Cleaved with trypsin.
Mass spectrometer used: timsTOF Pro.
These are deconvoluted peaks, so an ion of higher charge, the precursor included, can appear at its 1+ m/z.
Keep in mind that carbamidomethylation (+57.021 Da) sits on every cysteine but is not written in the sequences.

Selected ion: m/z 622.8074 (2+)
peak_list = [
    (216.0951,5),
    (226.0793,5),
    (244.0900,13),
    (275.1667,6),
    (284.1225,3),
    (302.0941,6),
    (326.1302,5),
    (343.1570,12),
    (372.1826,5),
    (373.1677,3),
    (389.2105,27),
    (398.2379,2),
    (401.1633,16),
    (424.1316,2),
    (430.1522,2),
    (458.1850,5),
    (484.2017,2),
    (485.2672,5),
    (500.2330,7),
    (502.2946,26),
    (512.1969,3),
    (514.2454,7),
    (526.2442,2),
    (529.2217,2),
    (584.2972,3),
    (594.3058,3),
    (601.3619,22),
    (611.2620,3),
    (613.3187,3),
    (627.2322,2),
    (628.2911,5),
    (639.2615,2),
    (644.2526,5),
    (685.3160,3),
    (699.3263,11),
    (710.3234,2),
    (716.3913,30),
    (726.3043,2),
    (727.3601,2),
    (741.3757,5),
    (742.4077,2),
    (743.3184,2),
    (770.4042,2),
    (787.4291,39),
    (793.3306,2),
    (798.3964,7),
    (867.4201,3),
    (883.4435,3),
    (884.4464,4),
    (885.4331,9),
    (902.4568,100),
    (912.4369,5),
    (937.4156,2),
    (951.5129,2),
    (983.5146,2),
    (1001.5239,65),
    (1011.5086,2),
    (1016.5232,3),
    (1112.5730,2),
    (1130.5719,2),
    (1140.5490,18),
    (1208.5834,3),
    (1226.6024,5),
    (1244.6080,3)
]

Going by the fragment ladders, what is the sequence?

The precursor appears at m/z 622.8074 with charge 2+; its neutral mass is 1243.600 Da.

y series | from C-terminus | start H2O + H+ (19.018):
y 275.1667: +256.1489 = a gap that could be K + Q
y 389.2105: +114.0438 = N
y 502.2946: +113.0841 = L/I
y 601.3619: +99.0673 = V
y 716.3913: +115.0294 = D
y 787.4291: +71.0378 = A
y 902.4568: +115.0277 = D
y 1001.5239: +99.0671 = V
y 1130.5719: +129.0480 = E
Delta mass, final y ion to intact peptide (MH+): 114.04 = N

With a proton (1.007) as the starting point, the b ladder from the N-terminus reads:
b2 244.0900: +243.0827 = a gap that could be D + Q, or E + N, or G + W
b3 343.1570: +99.0670 = V
b4 458.1850: +115.0280 = D
b5 529.2217: +71.0367 = A
b6 644.2526: +115.0309 = D
b7 743.3184: +99.0658 = V

What the steps support is NEVDADVLN[gap 256.1489]; they leave the rest open. Any L could be I.

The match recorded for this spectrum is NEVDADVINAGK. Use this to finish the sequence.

256.1489 = AGK (calculated 256.154)
The peptide's calculated mass is 1243.604 Da.

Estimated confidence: secure, 99%
Peaks accounted for: 216.0951 a2, 226.0793 b2-H2O, 244.0900 b2, 275.1667 y3, 302.0941 int(DAD), 326.1302 b3-NH3, 343.1570 b3, 372.1826 y4-NH3, 389.2105 y4, 398.2379 int(VINA), 401.1633 int(VDAD), 458.1850 b4, 485.2672 y5-NH3, 502.2946 y5, 512.1969 b5-NH3, 529.2217 b5, 601.3619 y6, 627.2322 b6-NH3, 644.2526 b6, 716.3913 y7, 726.3043 b7-NH3, 743.3184 b7, 770.4042 y8-NH3, 787.4291 y8, 884.4464 y9-H2O, 885.4331 y9-NH3, 902.4568 y9, 983.5146 y10-H2O, 1001.5239 y10, 1112.5730 y11-H2O, 1130.5719 y11, 1244.6080 p